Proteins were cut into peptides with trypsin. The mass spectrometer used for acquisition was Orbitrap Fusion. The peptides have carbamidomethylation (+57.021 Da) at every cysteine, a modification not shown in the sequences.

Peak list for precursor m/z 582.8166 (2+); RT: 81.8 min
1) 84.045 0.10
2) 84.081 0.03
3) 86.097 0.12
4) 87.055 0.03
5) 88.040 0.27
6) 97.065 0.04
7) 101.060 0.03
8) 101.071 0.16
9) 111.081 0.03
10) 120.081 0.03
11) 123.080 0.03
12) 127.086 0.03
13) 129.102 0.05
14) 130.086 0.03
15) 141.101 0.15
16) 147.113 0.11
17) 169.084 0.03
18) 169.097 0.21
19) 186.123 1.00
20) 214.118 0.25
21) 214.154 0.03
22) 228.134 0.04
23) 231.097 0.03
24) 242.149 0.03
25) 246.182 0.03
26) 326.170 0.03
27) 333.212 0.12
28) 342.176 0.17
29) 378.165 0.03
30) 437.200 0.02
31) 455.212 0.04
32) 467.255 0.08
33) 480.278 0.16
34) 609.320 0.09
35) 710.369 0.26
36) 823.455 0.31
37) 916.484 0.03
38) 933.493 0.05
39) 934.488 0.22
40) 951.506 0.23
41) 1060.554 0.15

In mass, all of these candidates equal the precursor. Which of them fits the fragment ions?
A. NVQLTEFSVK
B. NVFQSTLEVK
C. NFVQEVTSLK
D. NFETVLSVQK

Candidate A.

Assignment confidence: 0.99
Assignments: 84.05 Imm-E-H2O, 84.08 Imm-K-NH3, 86.10 Imm-L/I, 87.06 a1, 101.07 Imm-Q, 120.08 Imm-F, 129.10 y1-H2O, 130.09 y1-NH3, 147.11 y1, 186.12 a2, 214.12 b2, 214.15 QL-CO internal, 228.13 VQ internal, 231.10 TE internal, 242.15 QL internal, 246.18 y2, 333.21 y3, 342.18 b3, 378.17 TEF internal, 467.26 y8-H2O++, 480.28 y4, 609.32 y5, 710.37 y6, 823.46 y7, 933.49 y8-H2O, 934.49 y8-NH3, 951.51 y8